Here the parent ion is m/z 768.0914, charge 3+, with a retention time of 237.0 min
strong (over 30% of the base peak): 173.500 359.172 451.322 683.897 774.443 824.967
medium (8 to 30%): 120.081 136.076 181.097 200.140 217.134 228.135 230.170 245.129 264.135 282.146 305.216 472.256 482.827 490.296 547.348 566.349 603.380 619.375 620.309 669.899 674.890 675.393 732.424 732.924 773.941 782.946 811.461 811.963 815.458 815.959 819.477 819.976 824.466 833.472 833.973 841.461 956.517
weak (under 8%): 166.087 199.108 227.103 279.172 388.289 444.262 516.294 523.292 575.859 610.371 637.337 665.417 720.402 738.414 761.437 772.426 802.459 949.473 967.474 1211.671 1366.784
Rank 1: (+304.21)-QK(+304.21)VEGSEPTTPFNLF
How sure: firm
Next best: none found
Modified residues: a TMTpro tag on the N-terminus and a TMTpro tag on K2
Molecular formula: C93[13C]14H166N20[15N]4O31
Precursor mass error: +0.9 ppm
Bonds covered: 10 of 14
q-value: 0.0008
Source protein: Nucleolin (Ncl, P09405)
Organism: Mus musculus
Stretches of unproven order: Q1-V3, P11-N13
Identified fragments:
| m/z | ion |
|---|---|
| 683.90 | b7++ |
| 359.17 | internal PFN |
| 774.44 | b9-H2O++ isotope |
| 782.95 | b9++ |
| 120.08 | imm. F |
| 833.97 | b10++ isotope |
| 773.94 | b9-H2O++ |
| 547.35 | b4++ |
| 482.83 | b3++ |
| 619.38 | b6++ |
| 472.26 | internal PFNL |
| 675.39 | b7-H2O++ isotope |
| 824.47 | b10-H2O++ |
| 833.47 | b10++ |
| 305.22 | intact tag |
| 732.92 | b8++ isotope |
| 732.42 | b8++ |
| 620.31 | y5-NH3+ |
| 674.89 | b7-H2O++ |
| 279.17 | y2+ |
| 575.86 | b5++ |
| 1366.78 | b7+ |
| 637.34 | y5+ |
| 610.37 | b6-H2O++ |
| 166.09 | y1+ |

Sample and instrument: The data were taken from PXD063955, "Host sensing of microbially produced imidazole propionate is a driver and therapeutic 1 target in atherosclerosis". The sample was obtained from Mus musculus. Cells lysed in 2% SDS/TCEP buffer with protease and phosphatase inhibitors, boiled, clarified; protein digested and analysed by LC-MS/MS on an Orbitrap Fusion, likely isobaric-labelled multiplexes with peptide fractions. The digest was prepared with trypsin. Instrument: Orbitrap Fusion (fragmentation by HCD).